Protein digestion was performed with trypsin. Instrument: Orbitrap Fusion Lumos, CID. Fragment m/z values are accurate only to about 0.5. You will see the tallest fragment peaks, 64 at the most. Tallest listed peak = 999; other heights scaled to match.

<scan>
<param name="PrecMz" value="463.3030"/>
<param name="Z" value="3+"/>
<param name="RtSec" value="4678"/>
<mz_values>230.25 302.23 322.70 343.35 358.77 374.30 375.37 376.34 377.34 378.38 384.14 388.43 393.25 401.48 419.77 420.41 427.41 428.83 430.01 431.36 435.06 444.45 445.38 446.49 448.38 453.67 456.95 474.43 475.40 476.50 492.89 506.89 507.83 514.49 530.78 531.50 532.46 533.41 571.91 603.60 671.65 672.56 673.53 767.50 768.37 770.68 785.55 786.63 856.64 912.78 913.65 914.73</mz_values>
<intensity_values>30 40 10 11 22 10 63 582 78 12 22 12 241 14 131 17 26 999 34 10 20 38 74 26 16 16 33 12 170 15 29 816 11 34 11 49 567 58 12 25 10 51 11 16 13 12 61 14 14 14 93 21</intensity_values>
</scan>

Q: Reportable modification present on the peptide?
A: Yes, it bears a TMT 6/10/11-plex tag on the N-terminus and a TMT 6/10/11-plex tag on K9.

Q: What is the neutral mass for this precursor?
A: Take the m/z, subtract 1.00728, multiply what remains by 3, and you get 1386.887 Da.

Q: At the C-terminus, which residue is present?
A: Lysine [K].

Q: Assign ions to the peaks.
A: 376.34 y1 | 475.40 y2 | 532.46 y3 | 603.60 y4 | 302.23 y4^2 | 358.77 y5^2 | 672.56 b4 | 785.55 b5 | 393.25 b5^2 | 856.64 b6 | 428.83 b6^2 | 913.65 b7 | 506.89 b8^2 | 514.49 y3-H2O | 419.77 b6-H2O^2 | 377.34 y1+i | 476.50 y2+i | 533.41 y3+i | 673.53 b4+i | 786.63 b5+i | 914.73 b7+i

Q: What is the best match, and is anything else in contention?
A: (tmt)-TVLELAGVK(tmt)
Reliability: confident, 99%

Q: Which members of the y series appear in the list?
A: y1, y2, y3, y4 and y5.

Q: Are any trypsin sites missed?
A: There are none.